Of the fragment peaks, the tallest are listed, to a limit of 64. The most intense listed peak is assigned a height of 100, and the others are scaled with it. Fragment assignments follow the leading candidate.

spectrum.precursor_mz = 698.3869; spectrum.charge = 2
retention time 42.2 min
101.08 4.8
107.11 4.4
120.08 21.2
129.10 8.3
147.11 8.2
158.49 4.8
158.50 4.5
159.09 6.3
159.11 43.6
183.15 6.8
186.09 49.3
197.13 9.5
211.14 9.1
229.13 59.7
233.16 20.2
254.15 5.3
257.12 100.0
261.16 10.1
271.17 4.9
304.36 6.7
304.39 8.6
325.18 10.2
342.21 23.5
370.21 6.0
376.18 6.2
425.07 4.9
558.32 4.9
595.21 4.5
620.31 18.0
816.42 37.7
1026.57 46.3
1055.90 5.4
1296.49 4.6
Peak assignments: y1-H2O at 129.10, y1 at 147.11, internal IP-CO at 183.15, b3 at 186.09, internal PV at 197.13, internal IP at 211.14, a4 at 229.13, b4 at 257.12, a5 at 342.21, b5 at 370.21, y3 at 376.18, y5 at 620.31, y7 at 816.42, y9 at 1026.57
Interpretation: AGGAIPLPVMLNDK - 0.99
Mods: none; Share of listed intensity explained: 68%; Backbone bonds with an ion: 7 of 13; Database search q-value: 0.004; Observed mass: 1394.759 Da; Stretches of unproven order: A1-G3, P6-L7, P8-V9, M10-L11, N12-D13

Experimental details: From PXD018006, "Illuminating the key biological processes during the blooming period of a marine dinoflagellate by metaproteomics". Source species: Prorocentrum donghaiense. Metaproteomic comparison of field-collected cells of the bloom-forming marine dinoflagellate Prorocentrum donghaiense at non-bloom, mid-bloom and late-bloom stages, asking how high biomass growth is sustained under low CO2 and inorganic nutrients. The deposited runs appear to be high-pH fractions of peptide samples. Conditions of this sample: material: cells (field phytoplankton); setting: coastal sea, dinoflagellate bloom area; extract: tryptic peptides, high-pH reversed-phase fraction. Digestion was done with trypsin. MS2 spectra: HCD, acquired on Q Exactive HF.